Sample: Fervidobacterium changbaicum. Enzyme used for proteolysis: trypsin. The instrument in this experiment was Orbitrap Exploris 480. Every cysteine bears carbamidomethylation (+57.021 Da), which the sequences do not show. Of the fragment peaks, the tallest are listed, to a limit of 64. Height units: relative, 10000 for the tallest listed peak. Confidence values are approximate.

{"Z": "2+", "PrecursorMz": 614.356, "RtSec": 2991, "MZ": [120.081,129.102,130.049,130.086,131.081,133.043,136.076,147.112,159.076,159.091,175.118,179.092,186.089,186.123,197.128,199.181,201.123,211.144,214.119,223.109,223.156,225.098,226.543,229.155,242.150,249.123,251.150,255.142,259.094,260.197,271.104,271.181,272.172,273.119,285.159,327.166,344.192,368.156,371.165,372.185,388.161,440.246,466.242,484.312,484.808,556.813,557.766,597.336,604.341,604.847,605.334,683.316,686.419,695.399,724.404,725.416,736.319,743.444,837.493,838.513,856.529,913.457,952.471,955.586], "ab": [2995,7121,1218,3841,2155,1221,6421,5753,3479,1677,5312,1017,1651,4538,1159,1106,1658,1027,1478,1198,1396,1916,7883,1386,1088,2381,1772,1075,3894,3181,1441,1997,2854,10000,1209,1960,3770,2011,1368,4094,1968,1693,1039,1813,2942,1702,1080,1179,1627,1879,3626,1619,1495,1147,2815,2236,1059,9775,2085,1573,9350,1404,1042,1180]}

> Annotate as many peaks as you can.
147.112: y1+
260.197: y2+
686.419: y7+
743.444: y8+
856.529: y9+
955.586: y10+
159.076: b2+
273.119: b3+
372.185: b4+
129.102: y1-H2O+
130.086: y1-NH3+
484.312: y5-NH3+
131.081: a2+
344.192: a4+
242.150: GAI internal

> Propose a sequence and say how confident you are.
#1 SANVIGGQGAILK (confidence 0.99)

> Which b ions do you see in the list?
b2, b3 and b4.

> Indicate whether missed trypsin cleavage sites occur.
None present.

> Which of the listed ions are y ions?
y1, y2, y7, y8, y9 and y10.

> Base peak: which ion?
The peak at m/z 273.119 is the ion b3+, which here means the first 3 residues (SAN), charge 1+.